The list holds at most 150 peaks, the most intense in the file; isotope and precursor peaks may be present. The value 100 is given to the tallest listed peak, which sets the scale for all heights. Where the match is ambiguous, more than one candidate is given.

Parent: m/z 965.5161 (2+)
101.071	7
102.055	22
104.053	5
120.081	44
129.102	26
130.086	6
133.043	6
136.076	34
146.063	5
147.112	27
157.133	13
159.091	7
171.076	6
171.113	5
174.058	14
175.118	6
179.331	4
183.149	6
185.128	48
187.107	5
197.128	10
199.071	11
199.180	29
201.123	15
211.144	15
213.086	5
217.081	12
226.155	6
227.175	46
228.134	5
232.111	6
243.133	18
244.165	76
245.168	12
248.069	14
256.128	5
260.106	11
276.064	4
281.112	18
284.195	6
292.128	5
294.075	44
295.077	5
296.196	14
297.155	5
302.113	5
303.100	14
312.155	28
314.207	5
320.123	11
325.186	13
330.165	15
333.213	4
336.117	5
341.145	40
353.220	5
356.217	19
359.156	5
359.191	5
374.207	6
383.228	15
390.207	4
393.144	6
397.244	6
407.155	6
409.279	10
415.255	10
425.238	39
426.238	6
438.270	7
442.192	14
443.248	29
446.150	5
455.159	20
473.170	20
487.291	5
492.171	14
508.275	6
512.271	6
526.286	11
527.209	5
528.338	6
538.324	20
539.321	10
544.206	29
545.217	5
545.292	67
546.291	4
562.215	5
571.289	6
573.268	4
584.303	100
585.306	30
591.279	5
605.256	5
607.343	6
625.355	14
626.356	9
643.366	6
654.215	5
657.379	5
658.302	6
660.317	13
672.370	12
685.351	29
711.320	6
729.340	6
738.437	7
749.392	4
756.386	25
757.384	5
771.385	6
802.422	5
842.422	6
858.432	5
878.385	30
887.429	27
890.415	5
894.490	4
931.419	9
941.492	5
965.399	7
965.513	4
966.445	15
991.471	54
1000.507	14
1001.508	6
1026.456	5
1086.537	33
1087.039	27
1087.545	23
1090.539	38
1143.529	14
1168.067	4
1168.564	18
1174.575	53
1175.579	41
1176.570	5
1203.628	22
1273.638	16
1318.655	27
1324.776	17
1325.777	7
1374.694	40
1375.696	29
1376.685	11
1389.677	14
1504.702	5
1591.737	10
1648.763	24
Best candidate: ILESITVSSLMATPQDPK [confident, 99%]
PTMs: none; Chemical formula: C84H144N20O29S; Precursor mass error: +2.5 ppm; Cleavages seen: 14 of 17; Taxon: Homo sapiens; Order taken from the database: P14-Q15
Identified fragments: 101.071 Q immonium | 102.055 E immonium | 104.053 M immonium | 129.102 y1-H2O | 130.086 y1-NH3 | 147.112 y1 | 199.180 a2 | 226.155 y2-H2O | 227.175 b2 | 244.165 y2 | 245.168 y2+i | 296.196 ITV-H2O internal | 312.155 LES-H2O internal | 314.207 ITV internal | 330.165 LES internal | 341.145 PQD internal | 356.217 b3 | 359.191 y3 | 415.255 a4 | 425.238 b4-H2O | 426.238 b4-H2O+i | 442.192 TPQD internal | 443.248 b4 | 538.324 b5-H2O | 584.303 y5 | 585.306 y5+i | 657.379 b6 | 685.351 y6 | 738.437 b7-H2O | 756.386 y7 | 757.384 y7+i | 887.429 y8 | 965.513 precursor²⁺ | 1000.507 y9 | 1001.508 y9+i | 1174.575 y11 | 1175.579 y11+i | 1273.638 y12 | 1374.694 y13 | 1375.696 y13+i

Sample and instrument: Origin (species): Homo sapiens. Sample conditions: method: strong cation exchange fractionation; extract: strong cation exchange peptide fraction; fraction: SCX fraction 3. The proteins underwent trypsin digestion. The data were collected using HCD fragmentation.